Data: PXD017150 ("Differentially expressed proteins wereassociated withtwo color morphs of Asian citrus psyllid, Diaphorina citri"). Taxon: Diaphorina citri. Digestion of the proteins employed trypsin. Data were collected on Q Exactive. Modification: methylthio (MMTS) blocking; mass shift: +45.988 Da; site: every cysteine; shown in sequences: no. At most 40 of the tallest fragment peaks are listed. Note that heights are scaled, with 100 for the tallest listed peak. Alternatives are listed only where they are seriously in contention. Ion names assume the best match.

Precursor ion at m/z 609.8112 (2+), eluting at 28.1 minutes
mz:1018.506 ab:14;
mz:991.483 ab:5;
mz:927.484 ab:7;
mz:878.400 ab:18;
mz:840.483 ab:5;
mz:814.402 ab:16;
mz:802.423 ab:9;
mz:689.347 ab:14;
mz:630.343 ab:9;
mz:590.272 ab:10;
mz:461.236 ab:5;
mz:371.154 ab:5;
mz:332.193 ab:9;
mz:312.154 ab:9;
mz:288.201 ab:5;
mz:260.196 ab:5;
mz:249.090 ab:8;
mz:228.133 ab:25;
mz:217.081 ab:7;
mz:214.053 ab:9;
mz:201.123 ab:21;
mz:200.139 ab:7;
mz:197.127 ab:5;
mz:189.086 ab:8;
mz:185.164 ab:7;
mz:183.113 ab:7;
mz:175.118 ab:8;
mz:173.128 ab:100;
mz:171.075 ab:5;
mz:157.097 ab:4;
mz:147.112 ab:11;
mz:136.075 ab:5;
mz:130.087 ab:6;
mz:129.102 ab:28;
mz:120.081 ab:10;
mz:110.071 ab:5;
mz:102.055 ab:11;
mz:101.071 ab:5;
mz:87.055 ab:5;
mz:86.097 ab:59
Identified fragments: 175.12: y1 | 288.20: y2 | 878.40: y7 | 991.48: y8 | 228.13: b3 | 814.40: y7-CH4SO | 927.48: y8-CH4SO | 101.07: a2 | 200.14: a3 | 86.10: imm L/I | 102.06: imm E
Interpretation: AGVLGQM[Oxidation]EELR
Assignment confidence: 90%
Monoisotopic mass: 1217.6074 Da | Matched intensity: 33% | Backbone bonds with an ion: 4 of 10 | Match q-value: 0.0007 | Protein match: Myosin heavy chain, muscle-like (LOC103512418, A0A3Q0IZQ4) | Organism: Diaphorina citri | Measured neutral mass: 1217.608 Da